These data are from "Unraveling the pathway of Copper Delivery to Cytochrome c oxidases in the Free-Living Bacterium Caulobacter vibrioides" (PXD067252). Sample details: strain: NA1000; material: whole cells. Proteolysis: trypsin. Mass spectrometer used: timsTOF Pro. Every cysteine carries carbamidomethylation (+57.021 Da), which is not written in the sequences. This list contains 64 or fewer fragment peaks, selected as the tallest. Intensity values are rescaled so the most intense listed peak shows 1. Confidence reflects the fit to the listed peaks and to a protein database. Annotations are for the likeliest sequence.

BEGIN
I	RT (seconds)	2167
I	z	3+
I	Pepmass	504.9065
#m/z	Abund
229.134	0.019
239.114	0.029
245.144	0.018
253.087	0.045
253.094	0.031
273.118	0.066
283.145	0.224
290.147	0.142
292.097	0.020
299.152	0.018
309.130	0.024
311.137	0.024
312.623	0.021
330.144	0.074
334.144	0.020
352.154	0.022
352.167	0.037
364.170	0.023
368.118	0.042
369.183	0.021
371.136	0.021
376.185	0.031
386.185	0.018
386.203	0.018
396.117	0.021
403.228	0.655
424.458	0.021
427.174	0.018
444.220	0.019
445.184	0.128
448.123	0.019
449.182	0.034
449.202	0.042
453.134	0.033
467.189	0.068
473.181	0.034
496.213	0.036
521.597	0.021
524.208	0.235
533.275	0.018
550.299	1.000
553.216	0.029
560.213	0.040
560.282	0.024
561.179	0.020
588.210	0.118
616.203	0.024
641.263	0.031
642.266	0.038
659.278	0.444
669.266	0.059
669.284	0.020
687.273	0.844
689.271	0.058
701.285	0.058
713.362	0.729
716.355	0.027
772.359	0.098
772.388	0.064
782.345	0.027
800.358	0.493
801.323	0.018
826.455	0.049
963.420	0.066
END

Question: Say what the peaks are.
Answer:
y2	290.147
y3	403.228
y4	550.299
y5	713.362
y6	826.455
b3	352.167
b4	467.189
b5	524.208
b6	687.273
b7	800.358
b8	963.420
y2-NH3	273.118
y3-NH3	386.203
y4-NH3	533.275
b4-H2O	449.182
b6-H2O	669.266
b7-H2O	782.345
a5	496.213
a6	659.278
a7	772.359
int(DH)	253.094
int(YF-CO)	283.145
int(YF)	311.137
int(DHD)	368.118
int(FID)	376.185
int(DGYI)	449.202
int(HDGY)	473.181

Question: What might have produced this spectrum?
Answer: VDHDGYIYFIDR (confident, 99%)

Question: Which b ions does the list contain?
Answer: b3, b4, b5, b6, b7 and b8.

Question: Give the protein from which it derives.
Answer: Very-long-chain acyl-CoA synthetase (CCNA_02384, A0A0H3CAI6), residues 448 to 459.

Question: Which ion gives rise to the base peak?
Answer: For m/z 550.299, the assignment is y4: the last 4 residues (FIDR), charge 1+.

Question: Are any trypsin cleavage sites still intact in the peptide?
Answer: None were missed.